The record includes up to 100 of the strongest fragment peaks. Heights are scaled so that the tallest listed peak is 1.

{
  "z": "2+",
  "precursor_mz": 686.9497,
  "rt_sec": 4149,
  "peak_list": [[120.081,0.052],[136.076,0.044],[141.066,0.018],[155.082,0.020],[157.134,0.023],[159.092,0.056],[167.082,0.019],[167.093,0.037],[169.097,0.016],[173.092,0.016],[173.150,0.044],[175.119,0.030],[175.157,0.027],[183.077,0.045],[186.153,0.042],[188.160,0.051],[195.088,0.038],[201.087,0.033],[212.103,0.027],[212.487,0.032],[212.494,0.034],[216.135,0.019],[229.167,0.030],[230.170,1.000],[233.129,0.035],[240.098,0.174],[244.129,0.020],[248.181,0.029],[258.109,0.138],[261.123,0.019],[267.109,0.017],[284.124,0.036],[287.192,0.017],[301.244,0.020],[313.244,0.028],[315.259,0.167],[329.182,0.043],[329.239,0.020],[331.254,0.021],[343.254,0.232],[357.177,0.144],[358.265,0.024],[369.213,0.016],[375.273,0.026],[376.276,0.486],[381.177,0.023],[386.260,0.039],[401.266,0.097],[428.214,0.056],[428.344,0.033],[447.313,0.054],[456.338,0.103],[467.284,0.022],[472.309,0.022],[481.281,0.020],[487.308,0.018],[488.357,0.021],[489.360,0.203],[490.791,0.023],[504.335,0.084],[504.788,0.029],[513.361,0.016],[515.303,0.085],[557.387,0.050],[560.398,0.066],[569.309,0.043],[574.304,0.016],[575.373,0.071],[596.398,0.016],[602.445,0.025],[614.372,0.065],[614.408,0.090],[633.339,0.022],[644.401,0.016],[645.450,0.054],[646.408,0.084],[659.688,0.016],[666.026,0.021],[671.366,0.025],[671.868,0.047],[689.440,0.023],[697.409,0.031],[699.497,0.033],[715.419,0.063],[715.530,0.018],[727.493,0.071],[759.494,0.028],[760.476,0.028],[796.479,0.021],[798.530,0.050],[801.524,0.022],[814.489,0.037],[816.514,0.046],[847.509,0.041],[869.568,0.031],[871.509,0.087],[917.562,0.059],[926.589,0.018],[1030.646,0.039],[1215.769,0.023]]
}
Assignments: 230.17 = cleaved tag; 315.26 = a_1+; 343.25 = b_1+; 358.27 = y_1-H2O+; 376.28 = y_1+; 428.34 = a_2+; 447.31 = y_2+; 456.34 = b_2+; 487.31 = y_3-NH3+; 504.34 = y_3+; 557.39 = b_3+; 575.37 = y_4+; 596.40 = b_4-H2O+; 614.41 = b_4+; 646.41 = y_5+; 699.50 = a_5+; 727.49 = b_5+; 759.49 = y_6+; 798.53 = b_6+; 816.51 = y_7+; 869.57 = b_7+; 917.56 = y_8+; 926.59 = b_8+; 1030.65 = y_9+
Best match: [+229.1629]-IITGLAAGAK[+229.1629]
Reliability: almost certain, 99%
Next best: -
Modifications: a TMT 6/10/11-plex tag on the N-terminus and a TMT 6/10/11-plex tag on K10 | Mass error: -0.5 ppm | Cleavages seen: 9 of 9 | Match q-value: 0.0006 | Protein: Carbamoyl-phosphate synthase [ammonia], mitochondrial (Cps1, Q8C196) | Species: Mus musculus | Peptide ends: one end was not made by the enzyme

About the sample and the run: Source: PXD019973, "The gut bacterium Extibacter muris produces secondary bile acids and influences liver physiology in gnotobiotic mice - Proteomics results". Source organism: Mus musculus. Recorded for this sample: material: liver. Protease for the digest: trypsin. MS used: Q Exactive HF.